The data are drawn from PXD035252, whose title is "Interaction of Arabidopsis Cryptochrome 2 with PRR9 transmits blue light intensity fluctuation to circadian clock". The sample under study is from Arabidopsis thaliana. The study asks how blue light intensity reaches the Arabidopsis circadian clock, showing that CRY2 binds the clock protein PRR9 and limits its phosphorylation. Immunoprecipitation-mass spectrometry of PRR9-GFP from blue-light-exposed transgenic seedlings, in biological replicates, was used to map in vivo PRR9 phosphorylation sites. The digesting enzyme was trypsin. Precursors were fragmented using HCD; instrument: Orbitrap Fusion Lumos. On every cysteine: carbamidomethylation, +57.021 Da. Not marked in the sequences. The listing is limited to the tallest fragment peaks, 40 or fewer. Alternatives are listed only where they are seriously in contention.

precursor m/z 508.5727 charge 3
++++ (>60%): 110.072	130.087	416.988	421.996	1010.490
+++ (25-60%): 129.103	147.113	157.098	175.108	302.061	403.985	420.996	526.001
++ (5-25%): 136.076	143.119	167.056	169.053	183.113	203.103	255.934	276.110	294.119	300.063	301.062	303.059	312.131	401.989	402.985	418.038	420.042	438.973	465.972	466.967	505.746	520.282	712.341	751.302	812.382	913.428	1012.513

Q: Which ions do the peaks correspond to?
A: 147.113 = y1 | 520.282 = y4 | 812.382 = y6 | 913.428 = y7 | 1010.490 = y8 | 505.746 = y8^2+ | 203.103 = b2 | 129.103 = y1-H2O | 130.087 = y1-NH3 | 175.108 = a2 | 294.119 = int SSH-H2O | 312.131 = int SSH | 751.302 = int PTYEEM | 110.072 = immonium H | 136.076 = immonium Y

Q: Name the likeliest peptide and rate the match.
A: TTSSHPTYEEMIK
Estimated confidence: 99%
Close rivals: none found

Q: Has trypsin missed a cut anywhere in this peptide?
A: No missed cleavages.